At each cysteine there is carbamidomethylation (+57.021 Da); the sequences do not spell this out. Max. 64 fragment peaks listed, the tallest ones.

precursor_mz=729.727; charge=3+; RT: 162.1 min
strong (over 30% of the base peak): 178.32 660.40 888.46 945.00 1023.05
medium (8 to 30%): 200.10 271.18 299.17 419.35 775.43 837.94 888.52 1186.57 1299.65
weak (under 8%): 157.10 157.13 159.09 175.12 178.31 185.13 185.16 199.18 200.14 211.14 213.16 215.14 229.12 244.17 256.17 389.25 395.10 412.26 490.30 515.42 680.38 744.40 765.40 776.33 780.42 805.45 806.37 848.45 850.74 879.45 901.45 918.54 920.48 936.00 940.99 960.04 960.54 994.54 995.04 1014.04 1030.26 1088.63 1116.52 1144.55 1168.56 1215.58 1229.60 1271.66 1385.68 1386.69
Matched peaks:
157.10,internal GV
175.12,y1
185.16,internal VL-CO
200.10,b2
213.16,internal VL
215.14,internal LT
229.12,internal ID
271.18,a3
299.17,b3
389.25,y3
412.26,b4
490.30,y4
660.40,y6
680.38,y12++
775.43,y7
780.42,y14++
837.94,y15++
879.45,y16-H2O++
888.46,y16++
888.52,y8
936.00,y17-H2O++
945.00,y17++
994.54,y18++
995.04,y18++ isotope
1014.04,y19-H2O++
1023.05,y19++
1088.63,y10
1168.56,b11-H2O
1186.57,b11
1271.66,a12
1299.65,b12
Best candidate: (carb)-VGVLTDAERDSIIDGLTTIR
Probability correct: 0.80
Other contenders: none of these, 0.20
Measured neutral mass: 2186.159 Da

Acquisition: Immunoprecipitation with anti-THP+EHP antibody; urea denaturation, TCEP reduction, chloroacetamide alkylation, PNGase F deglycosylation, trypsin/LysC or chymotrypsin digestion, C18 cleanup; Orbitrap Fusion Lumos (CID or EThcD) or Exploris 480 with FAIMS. Recorded for this sample: organism: Homo sapiens; method: Orbitrap Fusion Lumos, trypsin digest, EThcD. Cleavage enzyme: trypsin. Fragmentation: HCD.